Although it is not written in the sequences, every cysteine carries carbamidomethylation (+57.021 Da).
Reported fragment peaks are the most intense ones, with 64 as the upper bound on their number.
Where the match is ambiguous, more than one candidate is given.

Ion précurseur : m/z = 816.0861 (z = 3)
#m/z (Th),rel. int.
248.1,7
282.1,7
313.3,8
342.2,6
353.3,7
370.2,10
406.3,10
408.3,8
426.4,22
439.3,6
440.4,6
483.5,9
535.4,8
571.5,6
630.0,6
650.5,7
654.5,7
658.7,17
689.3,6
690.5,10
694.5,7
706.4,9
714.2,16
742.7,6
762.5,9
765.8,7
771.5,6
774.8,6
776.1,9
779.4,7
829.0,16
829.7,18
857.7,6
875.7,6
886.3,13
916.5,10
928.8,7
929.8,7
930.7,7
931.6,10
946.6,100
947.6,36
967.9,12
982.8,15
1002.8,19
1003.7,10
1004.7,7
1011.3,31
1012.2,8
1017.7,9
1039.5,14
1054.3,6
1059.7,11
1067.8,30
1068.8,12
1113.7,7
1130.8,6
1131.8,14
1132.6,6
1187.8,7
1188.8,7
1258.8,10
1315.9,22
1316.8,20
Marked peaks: none made
Best hit: unknown

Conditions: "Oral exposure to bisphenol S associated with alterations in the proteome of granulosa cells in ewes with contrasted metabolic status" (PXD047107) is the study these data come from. The analysed material came from Ovis aries. The study examines how chronic oral bisphenol S exposure (0 or 50 µg/kg/day) affects the granulosa cell proteome of ewes on restricted or well-fed diets, in a 2x2 design with 4 pooled biological replicates per group. Experimental condition: strain: Ile-de-France; material: granulosa cells from preovulatory follicles; fraction: gel band 3. Proteins were cut into peptides with trypsin. Spectrometer: LTQ Orbitrap Velos. Low-resolution MS/MS; allow 0.5 m/z on fragment masses.